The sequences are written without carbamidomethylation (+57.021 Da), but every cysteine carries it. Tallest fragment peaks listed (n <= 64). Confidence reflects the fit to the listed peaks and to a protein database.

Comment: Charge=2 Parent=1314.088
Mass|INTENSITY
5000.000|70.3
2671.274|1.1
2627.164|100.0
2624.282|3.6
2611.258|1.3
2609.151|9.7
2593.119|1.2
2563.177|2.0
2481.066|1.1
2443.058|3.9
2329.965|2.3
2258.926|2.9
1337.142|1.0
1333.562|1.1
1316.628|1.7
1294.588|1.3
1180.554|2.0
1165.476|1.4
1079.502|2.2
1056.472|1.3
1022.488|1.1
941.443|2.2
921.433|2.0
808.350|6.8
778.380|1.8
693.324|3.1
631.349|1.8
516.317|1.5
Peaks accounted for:
- 693.324: y6
- 808.350: y7
- 921.433: y8
- 1022.488: y9
- 1079.502: y10
- 1180.554: y11
- 1294.588: y12
- 2258.926: y19
- 2329.965: y20
- 1165.476: y20²⁺
- 2443.058: y21
- 516.317: b5
- 631.349: b6
- 778.380: b7
- 941.443: b8
- 1056.472: b9
- 1333.562: b11
- 2481.066: b22
- 2627.164: precursor
Call: LALAFDM[+15.9949]YDYNNTGTIDTNEMAK
Confidence: very strong
Formula: C113H171N27O41S2 | Monoisotopic mass: 2626.1567 Da | Share of listed intensity explained: 60% | Backbone bonds with an ion: 16 of 22 | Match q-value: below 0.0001 | Order not fixed by the main ion series: L1-A2, Y10-N11, T18-A22

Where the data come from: Sample source (organism): Adineta vaga. Experimental condition: material: whole animal soluble protein extract. Proteolysis: trypsin. Instrument = timsTOF Pro.